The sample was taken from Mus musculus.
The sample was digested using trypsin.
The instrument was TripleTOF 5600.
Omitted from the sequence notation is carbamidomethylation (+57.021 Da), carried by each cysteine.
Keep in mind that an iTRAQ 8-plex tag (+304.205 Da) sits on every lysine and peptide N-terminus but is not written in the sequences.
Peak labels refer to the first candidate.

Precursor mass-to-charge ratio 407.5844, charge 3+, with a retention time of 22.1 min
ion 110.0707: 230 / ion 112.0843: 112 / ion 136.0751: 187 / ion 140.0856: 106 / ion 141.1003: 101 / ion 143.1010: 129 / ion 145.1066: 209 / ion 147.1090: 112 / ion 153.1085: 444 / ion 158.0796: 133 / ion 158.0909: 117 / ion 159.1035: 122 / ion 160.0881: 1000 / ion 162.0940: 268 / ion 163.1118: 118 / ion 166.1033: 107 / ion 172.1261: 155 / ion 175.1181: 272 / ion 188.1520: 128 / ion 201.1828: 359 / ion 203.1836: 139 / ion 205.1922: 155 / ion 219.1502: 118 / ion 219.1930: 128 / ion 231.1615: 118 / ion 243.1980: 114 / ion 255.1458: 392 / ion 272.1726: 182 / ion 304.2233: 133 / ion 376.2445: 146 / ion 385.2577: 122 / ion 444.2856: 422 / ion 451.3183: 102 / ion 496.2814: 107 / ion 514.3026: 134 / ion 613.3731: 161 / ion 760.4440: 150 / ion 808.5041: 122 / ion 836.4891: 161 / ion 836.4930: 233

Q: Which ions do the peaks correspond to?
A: 158.09 y1-NH3, 175.12 y1, 231.16 b1++, 255.15 y2-NH3, 272.17 y2, 385.26 y3, 496.28 y4-H2O, 514.30 y4, 613.37 y5, 760.44 y6, 808.50 a4, 836.49 b4

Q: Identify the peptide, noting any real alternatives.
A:
1. RFVEIPR - 99%

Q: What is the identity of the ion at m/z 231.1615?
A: The identity of the m/z 231.1615 peak is b1++: the first residue (R), charge 2+.

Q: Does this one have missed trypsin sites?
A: 1 found, after R1.

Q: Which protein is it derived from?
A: TAF6-like RNA polymerase II p300/CBP-associated factor-associated factor 65 kDa subunit 6L (Taf6l, Q8R2K4), residues 8 to 14.

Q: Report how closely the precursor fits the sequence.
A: Using the theoretical m/z of 407.5854, one obtains an error of -2.5 ppm.